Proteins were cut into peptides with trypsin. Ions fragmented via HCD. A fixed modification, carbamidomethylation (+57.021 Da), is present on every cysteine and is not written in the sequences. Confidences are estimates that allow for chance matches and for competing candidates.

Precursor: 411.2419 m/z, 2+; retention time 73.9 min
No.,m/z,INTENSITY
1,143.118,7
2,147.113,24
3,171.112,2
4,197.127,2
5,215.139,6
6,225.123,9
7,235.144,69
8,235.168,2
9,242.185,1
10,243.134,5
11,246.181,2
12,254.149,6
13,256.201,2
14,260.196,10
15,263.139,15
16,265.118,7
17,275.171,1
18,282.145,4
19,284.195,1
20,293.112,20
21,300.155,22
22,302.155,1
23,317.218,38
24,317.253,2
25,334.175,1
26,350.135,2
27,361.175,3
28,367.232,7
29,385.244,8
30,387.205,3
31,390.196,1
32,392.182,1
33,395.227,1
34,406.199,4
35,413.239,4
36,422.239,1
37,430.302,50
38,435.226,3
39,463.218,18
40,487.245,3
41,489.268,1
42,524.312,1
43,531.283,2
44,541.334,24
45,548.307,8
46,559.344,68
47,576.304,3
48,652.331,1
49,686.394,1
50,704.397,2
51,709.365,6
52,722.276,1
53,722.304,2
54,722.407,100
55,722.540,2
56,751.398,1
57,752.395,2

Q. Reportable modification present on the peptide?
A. No.

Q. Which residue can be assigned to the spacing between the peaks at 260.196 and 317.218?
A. Between the peaks lies a gap of 57.022, matching glycine (G), for which the residue mass is 57.021.

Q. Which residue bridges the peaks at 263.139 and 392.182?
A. The gap amounts to 129.043; the matching residue is glutamate (E) at residue mass 129.043.

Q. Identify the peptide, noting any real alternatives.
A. VYELGIK, very strong

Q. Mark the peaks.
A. {"143.118": "int(LG-CO)", "147.113": "y1", "171.112": "int(LG)", "215.139": "int(EL-CO)", "225.123": "int(EL-H2O)", "235.144": "a2", "242.185": "y2-H2O", "243.134": "int(EL)", "260.196": "y2", "263.139": "b2", "265.118": "int(YE-CO)", "282.145": "int(ELG-H2O)", "284.195": "int(LGI)", "293.112": "int(YE)", "300.155": "int(ELG)", "317.218": "y3", "392.182": "b3", "406.199": "int(YEL)", "413.239": "int(ELGI)", "430.302": "y4", "463.218": "int(YELG)", "541.334": "y5-H2O", "559.344": "y5", "704.397": "y6-H2O", "722.407": "y6"}

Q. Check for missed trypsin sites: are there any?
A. Count: 0.